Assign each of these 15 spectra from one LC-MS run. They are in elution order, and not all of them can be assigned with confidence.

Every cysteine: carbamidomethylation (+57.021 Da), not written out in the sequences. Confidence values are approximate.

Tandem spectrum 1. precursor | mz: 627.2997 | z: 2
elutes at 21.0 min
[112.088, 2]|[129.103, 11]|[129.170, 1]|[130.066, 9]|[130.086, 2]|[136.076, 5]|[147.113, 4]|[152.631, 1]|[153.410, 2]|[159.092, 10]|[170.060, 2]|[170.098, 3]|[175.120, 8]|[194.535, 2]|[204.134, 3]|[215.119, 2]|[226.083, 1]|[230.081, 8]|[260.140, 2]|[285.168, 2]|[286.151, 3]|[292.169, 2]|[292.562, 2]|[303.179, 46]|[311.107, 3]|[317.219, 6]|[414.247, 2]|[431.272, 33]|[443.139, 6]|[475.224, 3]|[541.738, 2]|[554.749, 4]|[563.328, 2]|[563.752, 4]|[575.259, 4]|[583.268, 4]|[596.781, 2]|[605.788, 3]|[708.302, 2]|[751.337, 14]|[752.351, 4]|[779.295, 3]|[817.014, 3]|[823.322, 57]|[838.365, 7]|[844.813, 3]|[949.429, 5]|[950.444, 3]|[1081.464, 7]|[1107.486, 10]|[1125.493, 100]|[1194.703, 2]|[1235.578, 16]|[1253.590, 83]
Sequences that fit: unknown

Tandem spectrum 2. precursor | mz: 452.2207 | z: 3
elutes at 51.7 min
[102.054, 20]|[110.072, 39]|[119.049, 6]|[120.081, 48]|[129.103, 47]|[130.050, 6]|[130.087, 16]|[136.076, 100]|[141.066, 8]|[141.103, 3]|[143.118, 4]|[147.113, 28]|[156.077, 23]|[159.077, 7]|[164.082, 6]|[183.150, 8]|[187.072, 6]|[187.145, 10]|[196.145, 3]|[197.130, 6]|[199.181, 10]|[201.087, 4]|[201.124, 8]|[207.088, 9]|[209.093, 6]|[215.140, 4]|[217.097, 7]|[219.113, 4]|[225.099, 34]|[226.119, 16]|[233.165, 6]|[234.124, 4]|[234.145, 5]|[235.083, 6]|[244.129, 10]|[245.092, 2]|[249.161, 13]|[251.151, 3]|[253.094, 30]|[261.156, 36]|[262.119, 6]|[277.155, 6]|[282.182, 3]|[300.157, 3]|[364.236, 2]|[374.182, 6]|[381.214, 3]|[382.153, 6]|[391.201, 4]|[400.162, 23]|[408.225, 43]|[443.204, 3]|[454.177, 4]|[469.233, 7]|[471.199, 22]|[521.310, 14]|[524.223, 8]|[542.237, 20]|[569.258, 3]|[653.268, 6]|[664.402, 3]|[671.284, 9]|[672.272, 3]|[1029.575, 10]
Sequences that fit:
1. N[+0.9840]HFAAEYIFNK [99%]
Modified residues: deamidation on N1; Calculated monoisotopic mass: 1353.6354 Da; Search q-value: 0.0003; From protein: Aldehyde-alcohol dehydrogenase (adhE, A0A0B7H3C5); Stretches of unproven order: N1-H2
Peak annotations: immonium E at 102.05, immonium H at 110.07, immonium F at 120.08, y1-H2O at 129.10, y1-NH3 at 130.09, immonium Y at 136.08, y1 at 147.11, int(AE) at 201.09, int(FA) at 219.11, a2 at 225.10, int(FN-CO) at 234.12, b2-H2O at 235.08, y2-NH3 at 244.13, int(YI-CO) at 249.16, b2 at 253.09, y2 at 261.16, int(FN) at 262.12, int(YI) at 277.16, b3-H2O at 382.15, y3-NH3 at 391.20, b3 at 400.16, y3 at 408.23, a4 at 443.20, b4-NH3 at 454.18, b4 at 471.20, y4 at 521.31, b5-H2O at 524.22, b5 at 542.24, b6-H2O at 653.27, b6 at 671.28

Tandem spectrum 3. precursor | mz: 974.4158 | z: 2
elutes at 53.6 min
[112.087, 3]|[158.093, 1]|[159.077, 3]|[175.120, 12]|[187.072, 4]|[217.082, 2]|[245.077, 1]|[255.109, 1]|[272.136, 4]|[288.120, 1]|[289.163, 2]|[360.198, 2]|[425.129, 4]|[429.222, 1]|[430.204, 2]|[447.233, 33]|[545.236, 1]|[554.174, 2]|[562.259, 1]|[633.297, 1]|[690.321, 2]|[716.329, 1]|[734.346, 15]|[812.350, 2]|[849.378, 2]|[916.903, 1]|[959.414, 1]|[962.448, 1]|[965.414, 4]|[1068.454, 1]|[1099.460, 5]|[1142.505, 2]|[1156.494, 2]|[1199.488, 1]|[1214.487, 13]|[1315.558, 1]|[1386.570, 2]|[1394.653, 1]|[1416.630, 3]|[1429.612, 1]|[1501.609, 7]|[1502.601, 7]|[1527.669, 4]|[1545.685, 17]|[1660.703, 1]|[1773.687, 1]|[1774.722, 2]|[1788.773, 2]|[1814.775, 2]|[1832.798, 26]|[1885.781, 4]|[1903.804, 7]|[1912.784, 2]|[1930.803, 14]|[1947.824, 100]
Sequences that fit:
1. DATDESIMTLDTADSANR plus a sodium ion in place of a proton (+21.982 Da), site not determined [90%]
From protein: Flagellin (flaB, A0A0B7GSK7)
Peak annotations: immonium R-NH3 at 112.09, y1-NH3 at 158.09, a2 at 159.08, y1 at 175.12, b2 at 187.07, int(TD) at 217.08, y2-NH3 at 272.14, b3 at 288.12, y2 at 289.16, y3 at 360.20, y4-H2O at 429.22, y4-NH3 at 430.20, y4 at 447.23, y5-NH3 at 545.24, b5 at 554.17, y5 at 562.26, y6 at 633.30, y7-H2O at 716.33, y7 at 734.35, y8 at 849.38, y17++ at 916.90, y9 at 962.45, prec-H2O++ at 965.41, b10 at 1099.46, b11 at 1214.49, b13 at 1386.57, y13 at 1394.65, b14 at 1501.61, b14 iso1 at 1502.60, y14-H2O at 1527.67, y14 at 1545.69, y15 at 1660.70, y17-H2O at 1814.78, y17 at 1832.80, prec at 1947.82

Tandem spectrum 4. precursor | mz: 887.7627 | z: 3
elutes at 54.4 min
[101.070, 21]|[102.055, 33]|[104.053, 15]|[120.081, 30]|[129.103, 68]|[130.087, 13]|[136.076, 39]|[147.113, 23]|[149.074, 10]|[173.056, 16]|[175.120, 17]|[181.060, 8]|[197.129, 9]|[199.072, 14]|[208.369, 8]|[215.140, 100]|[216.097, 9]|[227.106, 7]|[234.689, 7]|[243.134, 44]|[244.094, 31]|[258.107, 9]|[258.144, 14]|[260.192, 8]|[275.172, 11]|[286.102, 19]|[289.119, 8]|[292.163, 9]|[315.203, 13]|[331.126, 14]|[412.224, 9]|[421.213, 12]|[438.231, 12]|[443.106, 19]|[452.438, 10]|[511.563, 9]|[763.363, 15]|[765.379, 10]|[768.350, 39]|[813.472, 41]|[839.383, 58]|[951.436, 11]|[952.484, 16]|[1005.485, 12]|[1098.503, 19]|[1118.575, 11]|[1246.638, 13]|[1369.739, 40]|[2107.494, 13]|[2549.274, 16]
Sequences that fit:
1. LEN[+0.9840]GAVYKEIQMQSDIASNEYQK via the M+2 peak [90%]
Modified residues: deamidation on N3; Calculated monoisotopic mass: 2658.2483 Da; From protein: S46 family peptidase (FUT82_12200, A0A0B7GRI3); Stretches of unproven order: L1-E2, N3-E9, M12-D15, S18-E20
Peak annotations: immonium Q at 101.07, immonium E at 102.06, immonium M at 104.05, y1-H2O at 129.10, y1-NH3 at 130.09, immonium Y at 136.08, y1 at 147.11, int(N[+0.9840]G) at 173.06, a2 at 215.14, int(QS) at 216.10, b2 at 243.13, int(NE) at 244.09, y2-NH3 at 258.14, y2 at 275.17, int(YK) at 292.16, int(QSD) at 331.13, y3-NH3 at 421.21, y3 at 438.23, y6 at 768.35, y7 at 839.38, y8 at 952.48, b9 at 1005.49, b10 at 1118.58, b11 at 1246.64

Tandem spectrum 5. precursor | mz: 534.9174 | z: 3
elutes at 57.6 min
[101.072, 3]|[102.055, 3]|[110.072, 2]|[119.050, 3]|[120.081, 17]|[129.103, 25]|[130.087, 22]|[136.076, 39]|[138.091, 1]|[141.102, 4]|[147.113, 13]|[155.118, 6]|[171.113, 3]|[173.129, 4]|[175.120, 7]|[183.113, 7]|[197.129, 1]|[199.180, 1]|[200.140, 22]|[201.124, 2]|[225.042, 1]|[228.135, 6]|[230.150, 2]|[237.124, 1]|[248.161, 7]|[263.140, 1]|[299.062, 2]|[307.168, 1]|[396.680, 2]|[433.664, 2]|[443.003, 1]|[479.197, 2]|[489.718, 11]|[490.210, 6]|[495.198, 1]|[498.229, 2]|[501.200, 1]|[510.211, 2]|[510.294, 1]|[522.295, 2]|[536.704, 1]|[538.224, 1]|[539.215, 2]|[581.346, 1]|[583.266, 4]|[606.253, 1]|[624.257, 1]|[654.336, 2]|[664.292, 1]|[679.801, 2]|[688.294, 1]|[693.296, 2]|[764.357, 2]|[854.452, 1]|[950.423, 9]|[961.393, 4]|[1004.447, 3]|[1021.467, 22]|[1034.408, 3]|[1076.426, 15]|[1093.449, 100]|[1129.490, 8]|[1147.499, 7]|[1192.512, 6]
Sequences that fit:
1. NLLDGLQGEDVYTK with a calcium ion in place of two protons (+37.947 Da); the site is not settled [40%]
2. other [60%]
Peak annotations: immonium Q at 101.07, immonium E at 102.06, y1-H2O at 129.10, y1-NH3 at 130.09, immonium Y at 136.08, y1 at 147.11, int(GL) at 171.11, a2 at 200.14, b2 at 228.14, y2-H2O at 230.15, y2 at 248.16, int(VY) at 263.14, y4 at 510.29, b6 at 664.29, y12-NH3++ at 679.80, b9-NH3 at 961.39, b10-NH3 at 1076.43, b10 at 1093.45, b11 at 1192.51

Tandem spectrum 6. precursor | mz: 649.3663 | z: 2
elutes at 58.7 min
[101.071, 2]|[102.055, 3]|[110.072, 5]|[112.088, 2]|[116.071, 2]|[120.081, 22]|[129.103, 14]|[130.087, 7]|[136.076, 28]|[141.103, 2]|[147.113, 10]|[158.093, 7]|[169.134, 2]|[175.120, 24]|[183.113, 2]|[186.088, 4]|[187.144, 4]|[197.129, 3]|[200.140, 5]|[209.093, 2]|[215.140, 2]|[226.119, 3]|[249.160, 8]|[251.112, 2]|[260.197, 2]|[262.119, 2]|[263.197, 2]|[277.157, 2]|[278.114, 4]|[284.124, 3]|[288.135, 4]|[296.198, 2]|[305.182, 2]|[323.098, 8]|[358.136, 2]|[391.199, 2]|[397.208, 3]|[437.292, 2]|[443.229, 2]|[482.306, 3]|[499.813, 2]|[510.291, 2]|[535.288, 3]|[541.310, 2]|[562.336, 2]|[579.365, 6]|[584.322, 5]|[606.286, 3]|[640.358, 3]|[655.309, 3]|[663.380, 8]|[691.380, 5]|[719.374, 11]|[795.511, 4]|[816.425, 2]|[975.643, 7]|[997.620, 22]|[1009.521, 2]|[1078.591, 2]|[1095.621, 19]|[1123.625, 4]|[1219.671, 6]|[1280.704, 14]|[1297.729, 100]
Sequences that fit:
1. NADGILIPPPLR, carrying a sodium ion in place of a proton (+21.982 Da) at an undetermined site [90%]
From protein: Class II fructose-1,6-bisphosphate aldolase (fba, A0A0B7GVL6)
Peak annotations: immonium R-NH3 at 112.09, a2 at 158.09, y1 at 175.12, b2 at 186.09, b3 at 323.10, y4 at 482.31, y5-NH3 at 562.34, y5 at 579.37, b6 at 606.29, prec-H2O++ at 640.36, a7 at 691.38, b7 at 719.37, b8 at 816.43, y9 at 975.64, y10-NH3 at 1095.62, b11 at 1123.63, prec at 1297.73

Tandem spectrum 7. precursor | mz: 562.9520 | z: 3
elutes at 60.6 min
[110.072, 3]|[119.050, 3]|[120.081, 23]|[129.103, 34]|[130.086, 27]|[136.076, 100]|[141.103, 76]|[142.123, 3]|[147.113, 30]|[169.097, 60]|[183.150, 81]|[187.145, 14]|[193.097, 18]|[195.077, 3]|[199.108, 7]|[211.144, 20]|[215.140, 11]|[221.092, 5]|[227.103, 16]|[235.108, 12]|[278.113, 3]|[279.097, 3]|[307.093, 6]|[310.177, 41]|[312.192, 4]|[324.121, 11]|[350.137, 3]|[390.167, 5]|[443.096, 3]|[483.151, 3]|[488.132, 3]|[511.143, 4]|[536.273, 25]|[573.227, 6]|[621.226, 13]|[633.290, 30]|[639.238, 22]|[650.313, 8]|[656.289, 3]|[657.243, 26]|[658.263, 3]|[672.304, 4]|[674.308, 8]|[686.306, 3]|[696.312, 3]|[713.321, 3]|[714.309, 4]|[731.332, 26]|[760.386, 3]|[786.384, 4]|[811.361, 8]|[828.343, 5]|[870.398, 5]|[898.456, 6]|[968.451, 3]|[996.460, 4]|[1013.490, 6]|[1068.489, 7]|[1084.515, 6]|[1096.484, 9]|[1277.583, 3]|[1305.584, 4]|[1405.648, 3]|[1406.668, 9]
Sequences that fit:
1. APITGYADLLNPEYK plus a sodium ion in place of a proton (+21.982 Da), site not determined [90%]
From protein: ABC transporter, solute-binding protein (FUT82_08720, A0A0B7GSH4)
Peak annotations: y1-H2O at 129.10, y1-NH3 at 130.09, immonium Y at 136.08, a2 at 141.10, y1 at 147.11, b2 at 169.10, int(PI-CO) at 183.15, int(IT-CO) at 187.15, int(GY-CO) at 193.10, int(PI) at 211.14, int(IT) at 215.14, int(GY) at 221.09, int(YA) at 235.11, y2 at 310.18, int(PIT) at 312.19, int(YAD) at 350.14, y5 at 672.30, y7 at 898.46, y8-NH3 at 996.46, y8 at 1013.49, y9 at 1084.52, y12 at 1405.65

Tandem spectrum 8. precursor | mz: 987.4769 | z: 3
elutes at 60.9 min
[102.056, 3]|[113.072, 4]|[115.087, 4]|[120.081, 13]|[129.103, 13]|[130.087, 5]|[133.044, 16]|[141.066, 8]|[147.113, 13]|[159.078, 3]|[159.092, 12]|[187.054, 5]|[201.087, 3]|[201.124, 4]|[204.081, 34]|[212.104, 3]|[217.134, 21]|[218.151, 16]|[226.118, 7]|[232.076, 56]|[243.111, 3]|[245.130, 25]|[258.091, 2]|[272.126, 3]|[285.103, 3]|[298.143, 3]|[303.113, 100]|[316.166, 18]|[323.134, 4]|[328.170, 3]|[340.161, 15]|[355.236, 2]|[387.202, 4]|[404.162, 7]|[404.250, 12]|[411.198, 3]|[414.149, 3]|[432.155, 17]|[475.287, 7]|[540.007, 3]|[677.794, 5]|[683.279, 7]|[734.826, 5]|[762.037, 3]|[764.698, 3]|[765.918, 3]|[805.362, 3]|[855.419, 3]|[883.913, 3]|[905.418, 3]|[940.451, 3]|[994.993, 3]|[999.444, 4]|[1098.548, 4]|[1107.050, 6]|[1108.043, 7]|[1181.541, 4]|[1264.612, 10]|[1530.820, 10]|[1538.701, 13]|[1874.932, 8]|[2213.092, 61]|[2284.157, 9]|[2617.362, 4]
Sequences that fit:
1. CAAEPFAPGANPMN[+0.9840]GRDTNGAIASLASVAK via the M+1 peak [85%]
2. other [15%]
Modified residues: deamidation on N14; Calculated monoisotopic mass: 2958.3964 Da; From protein: Formate acetyltransferase (pflB, A0AAE6IX37); Stretches of unproven order: C1-A2, P5-F6, P8-N14, G15-L25, S27-V28
Peak annotations: immonium E at 102.06, immonium F at 120.08, y1-H2O at 129.10, y1-NH3 at 130.09, a1 at 133.04, int(AS-H2O) at 141.07, y1 at 147.11, int(AS) at 159.08, int(AE) at 201.09, y2-NH3 at 201.12, a2 at 204.08, int(NP) at 212.10, int(PF-CO) at 217.13, y2 at 218.15, int(APG) at 226.12, b2 at 232.08, int(GAN) at 243.11, int(PF) at 245.13, int(AAE) at 272.13, b3-H2O at 285.10, b3 at 303.11, int(PFA) at 316.17, int(PGAN) at 340.16, a4 at 404.16, y4 at 404.25, b4-H2O at 414.15, b4 at 432.16, y5 at 475.29, y16++ at 765.92, y23-NH3++ at 1098.55, y23++ at 1107.05, y26++ at 1264.61, y16 at 1530.82, y23 at 2213.09, y24 at 2284.16

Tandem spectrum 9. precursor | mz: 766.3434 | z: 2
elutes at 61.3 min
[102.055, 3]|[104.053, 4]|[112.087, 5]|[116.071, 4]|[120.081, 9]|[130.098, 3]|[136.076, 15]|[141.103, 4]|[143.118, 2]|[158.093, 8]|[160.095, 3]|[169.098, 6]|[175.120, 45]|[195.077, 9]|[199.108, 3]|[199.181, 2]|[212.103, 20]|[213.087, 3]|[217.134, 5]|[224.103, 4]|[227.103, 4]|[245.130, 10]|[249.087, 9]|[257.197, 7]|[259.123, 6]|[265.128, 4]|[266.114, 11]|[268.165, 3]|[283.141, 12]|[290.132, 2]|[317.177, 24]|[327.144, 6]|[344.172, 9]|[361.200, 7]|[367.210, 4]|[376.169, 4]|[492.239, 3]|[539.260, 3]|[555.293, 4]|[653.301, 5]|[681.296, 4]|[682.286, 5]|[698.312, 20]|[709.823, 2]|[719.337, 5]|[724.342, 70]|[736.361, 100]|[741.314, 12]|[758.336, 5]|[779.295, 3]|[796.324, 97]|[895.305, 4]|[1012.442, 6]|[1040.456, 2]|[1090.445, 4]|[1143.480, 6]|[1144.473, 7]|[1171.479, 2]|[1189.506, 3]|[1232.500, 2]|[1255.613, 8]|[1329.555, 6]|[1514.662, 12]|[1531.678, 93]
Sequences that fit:
1. NPAVYNDPFMWR, carrying a sodium ion in place of a proton (+21.982 Da) at an undetermined site [90%]
Peak annotations: immonium M at 104.05, immonium R-NH3 at 112.09, immonium F at 120.08, immonium Y at 136.08, int(PA-CO) at 141.10, y1-NH3 at 158.09, int(PA) at 169.10, y1 at 175.12, b2-NH3 at 195.08, b2 at 212.10, int(PF-CO) at 217.13, int(PF) at 245.13, b3-H2O at 265.13, b3-NH3 at 266.11, int(PAV) at 268.17, b3 at 283.14, y2-NH3 at 344.17, y2 at 361.20, int(PFM) at 376.17, y3 at 492.24, int(PAVYND[+21.9819]) at 682.29, y5-NH3 at 719.34, y5 at 736.36, b7-NH3 at 779.30, b7 at 796.32, b9 at 1040.46, b10 at 1171.48, prec at 1531.68

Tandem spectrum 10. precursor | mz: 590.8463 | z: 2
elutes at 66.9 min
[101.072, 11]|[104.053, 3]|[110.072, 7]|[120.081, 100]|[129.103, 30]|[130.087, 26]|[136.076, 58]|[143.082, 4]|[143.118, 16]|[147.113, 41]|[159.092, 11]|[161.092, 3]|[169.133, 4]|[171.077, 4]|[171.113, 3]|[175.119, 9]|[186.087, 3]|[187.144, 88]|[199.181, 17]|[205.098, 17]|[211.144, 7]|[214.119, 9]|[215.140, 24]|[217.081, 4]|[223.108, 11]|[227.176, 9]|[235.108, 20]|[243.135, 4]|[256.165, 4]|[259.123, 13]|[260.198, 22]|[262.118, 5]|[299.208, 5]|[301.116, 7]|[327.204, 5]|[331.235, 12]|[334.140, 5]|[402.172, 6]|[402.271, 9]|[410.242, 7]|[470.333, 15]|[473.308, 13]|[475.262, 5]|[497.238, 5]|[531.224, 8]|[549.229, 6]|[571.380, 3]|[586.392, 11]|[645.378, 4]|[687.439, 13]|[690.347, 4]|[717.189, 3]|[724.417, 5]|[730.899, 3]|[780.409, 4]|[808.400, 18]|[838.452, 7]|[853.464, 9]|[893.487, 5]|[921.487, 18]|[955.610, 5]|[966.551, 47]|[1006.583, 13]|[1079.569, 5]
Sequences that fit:
1. TILELSELIK plus a sodium ion in place of a proton (+21.982 Da), site not determined [90%]
Peak annotations: y1-H2O at 129.10, y1-NH3 at 130.09, y1 at 147.11, a2 at 187.14, b2 at 215.14, y2 at 260.20, y8-NH3++ at 475.26, y6 at 724.42, a7 at 780.41, b7 at 808.40, y7 at 853.46, b8 at 921.49, y8 at 966.55

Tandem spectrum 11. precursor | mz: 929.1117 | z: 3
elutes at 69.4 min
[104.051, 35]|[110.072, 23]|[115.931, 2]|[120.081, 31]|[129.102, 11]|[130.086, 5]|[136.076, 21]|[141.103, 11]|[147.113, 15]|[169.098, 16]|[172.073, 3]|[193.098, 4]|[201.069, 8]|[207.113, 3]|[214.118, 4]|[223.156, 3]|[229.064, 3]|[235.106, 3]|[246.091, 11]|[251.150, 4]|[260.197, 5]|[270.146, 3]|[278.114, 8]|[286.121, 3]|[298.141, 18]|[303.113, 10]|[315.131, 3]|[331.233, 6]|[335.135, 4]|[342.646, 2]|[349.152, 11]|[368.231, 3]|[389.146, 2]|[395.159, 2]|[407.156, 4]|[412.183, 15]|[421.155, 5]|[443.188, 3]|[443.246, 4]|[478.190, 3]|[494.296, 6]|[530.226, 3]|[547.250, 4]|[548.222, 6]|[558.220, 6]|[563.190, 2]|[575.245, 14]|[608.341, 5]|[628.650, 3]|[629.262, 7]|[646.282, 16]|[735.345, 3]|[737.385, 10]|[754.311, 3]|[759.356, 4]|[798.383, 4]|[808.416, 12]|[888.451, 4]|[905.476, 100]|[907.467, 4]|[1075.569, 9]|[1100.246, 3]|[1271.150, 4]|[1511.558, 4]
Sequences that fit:
1. MNGYNVLHPMGYDAFGLPAENYAIK [85%]
2. other [15%]
Modified residues: none; Calculated monoisotopic mass: 2784.3040 Da; Stretches of unproven order: M1-N2, Y4-F15, G16-L17
Peak annotations: immonium M at 104.05, immonium H at 110.07, immonium F at 120.08, y1-H2O at 129.10, y1-NH3 at 130.09, immonium Y at 136.08, int(PA-CO) at 141.10, y1 at 147.11, int(PA) at 169.10, int(NG) at 172.07, int(YA-CO) at 207.11, int(NV) at 214.12, int(LH-CO) at 223.16, b2-NH3 at 229.06, int(YA) at 235.11, b2 at 246.09, int(LH) at 251.15, y2 at 260.20, int(YN) at 278.11, int(PMG) at 286.12, int(PAE) at 298.14, b3 at 303.11, int(AEN) at 315.13, y3 at 331.23, int(NGY) at 335.14, int(NYA) at 349.15, int(ENY-H2O) at 389.15, int(ENY) at 407.16, int(PAEN) at 412.18, int(AENY) at 478.19, y4 at 494.30, b5-NH3 at 563.19, int(PAENY) at 575.25, y5 at 608.34, int(PAENYA) at 646.28, y6 at 737.39, y7 at 808.42, y8-NH3 at 888.45, y8 at 905.48, y10 at 1075.57

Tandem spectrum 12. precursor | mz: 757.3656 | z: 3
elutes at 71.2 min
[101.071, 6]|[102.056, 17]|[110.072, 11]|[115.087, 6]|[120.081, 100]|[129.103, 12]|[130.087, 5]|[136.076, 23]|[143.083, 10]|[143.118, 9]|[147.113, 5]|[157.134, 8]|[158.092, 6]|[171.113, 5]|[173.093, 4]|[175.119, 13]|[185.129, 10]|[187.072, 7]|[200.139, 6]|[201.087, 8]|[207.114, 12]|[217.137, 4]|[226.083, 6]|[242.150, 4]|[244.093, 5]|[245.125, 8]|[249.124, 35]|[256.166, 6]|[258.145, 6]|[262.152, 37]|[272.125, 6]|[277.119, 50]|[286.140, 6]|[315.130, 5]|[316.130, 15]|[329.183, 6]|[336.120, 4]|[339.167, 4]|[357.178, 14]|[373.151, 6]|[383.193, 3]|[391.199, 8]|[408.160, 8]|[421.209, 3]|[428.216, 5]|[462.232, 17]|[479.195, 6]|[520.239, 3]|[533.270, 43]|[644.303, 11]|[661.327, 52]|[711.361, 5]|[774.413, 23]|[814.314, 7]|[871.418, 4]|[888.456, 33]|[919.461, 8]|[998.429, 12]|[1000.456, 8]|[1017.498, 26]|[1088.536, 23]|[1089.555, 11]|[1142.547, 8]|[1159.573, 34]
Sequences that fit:
1. FEMAYN[+0.9840]GIAIAAENLQAAESR [95%]
Modified residues: deamidation on N6; Calculated monoisotopic mass: 2269.0685 Da; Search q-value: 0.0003; From protein: Flagellin (flaB, A0A0B7GXE1); Stretches of unproven order: F1-E2, Y5-G7, I8-A9
Peak annotations: immonium Q at 101.07, immonium E at 102.06, int(AA-CO) at 115.09, immonium F at 120.08, immonium Y at 136.08, int(AA) at 143.08, int(GI-CO) at 143.12, int(IA-CO) at 157.13, y1-NH3 at 158.09, int(GI) at 171.11, int(AE-CO) at 173.09, y1 at 175.12, int(IA) at 185.13, int(AE) at 201.09, int(EN-H2O) at 226.08, int(LQ) at 242.15, int(EN) at 244.09, y2-NH3 at 245.13, a2 at 249.12, int(AIA) at 256.17, y2 at 262.15, int(AAE) at 272.13, b2 at 277.12, int(N[+0.9840]GI) at 286.14, int(AEN) at 315.13, int(YN[+0.9840]G) at 336.12, int(ENL-H2O) at 339.17, int(ENL) at 357.18, y3 at 391.20, b3 at 408.16, int(AENL) at 428.22, y4 at 462.23, b4 at 479.20, y5 at 533.27, y6-NH3 at 644.30, y6 at 661.33, y7 at 774.41, b7 at 814.31, y8 at 888.46, b9 at 998.43, y9 at 1017.50, y10 at 1088.54, y11-NH3 at 1142.55, y11 at 1159.57

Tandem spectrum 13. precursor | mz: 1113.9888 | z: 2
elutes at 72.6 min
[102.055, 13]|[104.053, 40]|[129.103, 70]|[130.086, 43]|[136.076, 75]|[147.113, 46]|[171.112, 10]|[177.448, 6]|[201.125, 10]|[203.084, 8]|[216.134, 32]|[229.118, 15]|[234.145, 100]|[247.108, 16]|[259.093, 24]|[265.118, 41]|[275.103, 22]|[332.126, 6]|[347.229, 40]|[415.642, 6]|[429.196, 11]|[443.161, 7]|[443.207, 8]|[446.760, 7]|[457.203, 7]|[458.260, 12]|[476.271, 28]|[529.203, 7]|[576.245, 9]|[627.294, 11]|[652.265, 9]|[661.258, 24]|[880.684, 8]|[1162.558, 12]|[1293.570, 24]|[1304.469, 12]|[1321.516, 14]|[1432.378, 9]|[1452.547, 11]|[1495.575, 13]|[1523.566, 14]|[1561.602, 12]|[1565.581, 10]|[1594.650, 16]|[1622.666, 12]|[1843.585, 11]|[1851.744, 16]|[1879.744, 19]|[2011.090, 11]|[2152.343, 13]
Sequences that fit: no peptide assigned

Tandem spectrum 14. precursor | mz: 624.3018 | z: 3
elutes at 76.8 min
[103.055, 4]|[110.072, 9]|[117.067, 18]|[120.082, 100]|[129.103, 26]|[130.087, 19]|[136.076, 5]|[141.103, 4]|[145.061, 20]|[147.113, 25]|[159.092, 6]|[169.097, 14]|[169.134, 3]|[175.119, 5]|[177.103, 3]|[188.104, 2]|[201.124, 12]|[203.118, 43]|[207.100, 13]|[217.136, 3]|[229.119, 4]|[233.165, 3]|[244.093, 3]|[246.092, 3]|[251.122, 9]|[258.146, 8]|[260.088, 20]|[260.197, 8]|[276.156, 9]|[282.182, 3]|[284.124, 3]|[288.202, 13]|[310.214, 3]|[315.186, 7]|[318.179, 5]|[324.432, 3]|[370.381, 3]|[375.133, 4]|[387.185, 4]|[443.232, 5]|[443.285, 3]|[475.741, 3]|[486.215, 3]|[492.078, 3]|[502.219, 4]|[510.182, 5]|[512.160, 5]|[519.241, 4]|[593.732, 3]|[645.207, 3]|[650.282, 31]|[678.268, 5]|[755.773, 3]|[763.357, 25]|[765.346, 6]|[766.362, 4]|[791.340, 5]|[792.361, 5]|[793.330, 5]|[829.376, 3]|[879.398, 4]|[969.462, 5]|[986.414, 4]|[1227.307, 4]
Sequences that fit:
1. SGDLDPAIIGFIMNEEK + a sodium ion in place of a proton (+21.982 Da) (site open) [90%]
From protein: Acetate kinase (ackA, A0A0B7H073)
Peak annotations: a2 at 117.07, immonium F at 120.08, y1-H2O at 129.10, y1-NH3 at 130.09, int(PA-CO) at 141.10, b2 at 145.06, y1 at 147.11, int(PA) at 169.10, int(DL-CO) at 201.12, int(DL) at 229.12, int(NE) at 244.09, int(MN) at 246.09, y4-H2O++ at 251.12, y2-H2O at 258.15, b3 at 260.09, y2 at 276.16, int(PAI) at 282.18, int(IGF) at 318.18, int(MNE) at 375.13, y3-H2O at 387.19, y4-NH3 at 502.22, b5 at 510.18, y4 at 519.24, y5 at 650.28, b7 at 678.27, y6 at 763.36

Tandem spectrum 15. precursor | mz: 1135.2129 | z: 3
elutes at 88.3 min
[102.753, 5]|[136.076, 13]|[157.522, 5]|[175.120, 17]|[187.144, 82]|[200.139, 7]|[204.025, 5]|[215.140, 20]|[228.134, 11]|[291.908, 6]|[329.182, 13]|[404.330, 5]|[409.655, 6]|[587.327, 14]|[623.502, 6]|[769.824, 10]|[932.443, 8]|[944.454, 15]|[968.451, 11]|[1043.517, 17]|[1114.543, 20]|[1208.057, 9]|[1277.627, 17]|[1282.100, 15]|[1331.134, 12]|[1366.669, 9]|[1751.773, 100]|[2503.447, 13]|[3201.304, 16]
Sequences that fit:
1. TINLDDAVFGLPVNEDVIYYAVNNELANNR with a calcium ion in place of two protons (+37.947 Da); the site is not settled [40%]
2. other [60%]
Peak annotations: immonium Y at 136.08, y1 at 175.12, a2 at 187.14, int(IN-CO) at 200.14, b2 at 215.14, int(IN) at 228.13, b3 at 329.18, y5 at 587.33, y8 at 944.45, y9 at 1043.52, y10 at 1114.54, y21++ at 1208.06, y11 at 1277.63, y23++ at 1331.13, y24++ at 1366.67, b16 at 1751.77

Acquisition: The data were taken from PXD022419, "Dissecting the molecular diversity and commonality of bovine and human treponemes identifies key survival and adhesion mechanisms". Recorded for this sample: material: cell pellet. Proteins were cut into peptides with trypsin. Recorded on Q Exactive.